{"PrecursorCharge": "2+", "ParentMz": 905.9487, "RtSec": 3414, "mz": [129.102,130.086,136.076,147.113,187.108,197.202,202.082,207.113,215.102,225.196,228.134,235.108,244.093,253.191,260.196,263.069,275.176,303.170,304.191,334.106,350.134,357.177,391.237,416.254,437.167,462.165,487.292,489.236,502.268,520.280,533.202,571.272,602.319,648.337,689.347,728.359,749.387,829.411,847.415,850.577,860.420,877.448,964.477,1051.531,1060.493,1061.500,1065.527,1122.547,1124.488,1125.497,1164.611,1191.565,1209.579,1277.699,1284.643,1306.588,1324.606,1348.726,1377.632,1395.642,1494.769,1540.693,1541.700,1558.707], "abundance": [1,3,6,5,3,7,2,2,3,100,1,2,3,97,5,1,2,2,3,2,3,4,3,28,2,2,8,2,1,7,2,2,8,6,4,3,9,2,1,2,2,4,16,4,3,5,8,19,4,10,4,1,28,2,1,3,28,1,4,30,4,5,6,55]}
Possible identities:
- [Delta:H(2)C(2)]-ILYADSGTSQTQEMLK (confidence 0.65)
Measured neutral mass: 1809.883 Da
Labelled peaks: 147.113 -> y1, 260.196 -> y2, 391.237 -> y3, 520.280 -> y4, 648.337 -> y5, 749.387 -> y6, 877.448 -> y7, 964.477 -> y8, 1065.527 -> y9, 1122.547 -> y10, 1209.579 -> y11, 1324.606 -> y12, 1395.642 -> y13, 1558.707 -> y14, 253.191 -> b2, 416.254 -> b3, 487.292 -> b4, 602.319 -> b5, 689.347 -> b6, 847.415 -> b8, 129.102 -> y1-H2O, 130.086 -> y1-NH3, 502.268 -> y4-H2O, 860.420 -> y7-NH3, 1191.565 -> y11-H2O, 1306.588 -> y12-H2O, 1377.632 -> y13-H2O, 1540.693 -> y14-H2O, 728.359 -> b7-H2O, 829.411 -> b8-H2O, 225.196 -> a2, 207.113 -> int YA-CO, 235.108 -> int YA, 350.134 -> int YAD, 437.167 -> int YADS, 136.076 -> imm. Y, 1541.700 -> y14-H2O M+1

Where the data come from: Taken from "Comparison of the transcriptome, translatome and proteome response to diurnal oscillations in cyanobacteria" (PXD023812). The sample originates from Synechocystis sp. PCC 6803 substr. GT-I. Experimental condition: strain: PCC 6803 substrain GT-I; material: cells; medium: BG-11; setting: turbidostat photobioreactor, artificial day-night light regime, 7% CO2. Proteolytic enzyme: trypsin. Fragmentation: HCD; instrument: Q Exactive HF.